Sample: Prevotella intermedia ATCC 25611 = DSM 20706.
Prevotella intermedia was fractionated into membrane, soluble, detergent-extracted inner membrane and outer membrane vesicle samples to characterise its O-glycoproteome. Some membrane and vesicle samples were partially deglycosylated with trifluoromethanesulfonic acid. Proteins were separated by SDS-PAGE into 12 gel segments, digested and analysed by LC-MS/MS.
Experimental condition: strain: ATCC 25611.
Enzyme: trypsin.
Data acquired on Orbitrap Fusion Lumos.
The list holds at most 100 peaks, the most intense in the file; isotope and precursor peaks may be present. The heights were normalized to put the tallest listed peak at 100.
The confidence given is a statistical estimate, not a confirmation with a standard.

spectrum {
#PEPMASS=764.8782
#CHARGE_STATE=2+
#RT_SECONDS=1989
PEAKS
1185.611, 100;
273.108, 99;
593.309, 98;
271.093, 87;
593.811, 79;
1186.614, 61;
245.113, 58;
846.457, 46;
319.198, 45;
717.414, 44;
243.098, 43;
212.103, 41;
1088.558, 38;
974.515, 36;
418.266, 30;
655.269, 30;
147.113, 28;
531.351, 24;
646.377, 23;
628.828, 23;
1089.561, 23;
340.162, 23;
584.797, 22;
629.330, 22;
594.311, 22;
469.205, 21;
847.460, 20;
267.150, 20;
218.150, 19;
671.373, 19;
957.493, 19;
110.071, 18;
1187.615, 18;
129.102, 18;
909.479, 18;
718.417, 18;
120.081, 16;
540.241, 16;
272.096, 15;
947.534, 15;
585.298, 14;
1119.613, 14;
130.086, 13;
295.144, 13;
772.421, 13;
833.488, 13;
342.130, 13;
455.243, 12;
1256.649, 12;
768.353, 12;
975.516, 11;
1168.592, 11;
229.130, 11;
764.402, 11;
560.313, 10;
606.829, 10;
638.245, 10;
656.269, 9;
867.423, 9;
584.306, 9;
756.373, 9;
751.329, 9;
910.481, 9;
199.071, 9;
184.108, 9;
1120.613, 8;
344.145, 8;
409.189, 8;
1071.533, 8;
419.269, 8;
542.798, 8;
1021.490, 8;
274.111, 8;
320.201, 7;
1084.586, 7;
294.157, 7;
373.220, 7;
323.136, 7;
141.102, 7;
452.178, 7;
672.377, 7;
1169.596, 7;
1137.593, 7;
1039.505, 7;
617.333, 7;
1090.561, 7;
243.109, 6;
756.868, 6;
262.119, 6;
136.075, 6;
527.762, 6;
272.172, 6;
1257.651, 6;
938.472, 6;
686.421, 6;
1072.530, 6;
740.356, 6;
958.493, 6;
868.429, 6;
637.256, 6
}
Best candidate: no peptide assigned
Measured neutral mass: 1527.742 Da